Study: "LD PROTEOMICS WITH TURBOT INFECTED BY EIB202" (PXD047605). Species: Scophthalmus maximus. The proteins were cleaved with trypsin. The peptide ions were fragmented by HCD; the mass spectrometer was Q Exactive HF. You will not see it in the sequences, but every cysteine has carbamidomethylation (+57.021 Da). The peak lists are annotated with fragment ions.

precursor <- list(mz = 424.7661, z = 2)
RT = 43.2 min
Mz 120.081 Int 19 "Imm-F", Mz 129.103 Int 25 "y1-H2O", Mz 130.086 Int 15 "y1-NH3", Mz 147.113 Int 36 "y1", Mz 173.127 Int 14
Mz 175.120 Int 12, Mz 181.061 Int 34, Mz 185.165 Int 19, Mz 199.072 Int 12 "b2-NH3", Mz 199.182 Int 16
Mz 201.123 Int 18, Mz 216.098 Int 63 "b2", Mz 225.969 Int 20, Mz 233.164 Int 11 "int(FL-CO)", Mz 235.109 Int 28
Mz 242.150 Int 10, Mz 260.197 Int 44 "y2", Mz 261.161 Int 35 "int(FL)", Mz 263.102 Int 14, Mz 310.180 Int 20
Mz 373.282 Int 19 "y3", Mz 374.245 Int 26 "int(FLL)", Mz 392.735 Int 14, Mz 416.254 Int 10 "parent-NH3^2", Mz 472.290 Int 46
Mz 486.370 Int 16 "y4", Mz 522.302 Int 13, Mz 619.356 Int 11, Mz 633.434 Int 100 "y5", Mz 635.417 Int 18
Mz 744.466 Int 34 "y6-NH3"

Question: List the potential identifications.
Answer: SQFLLLK, probability 99%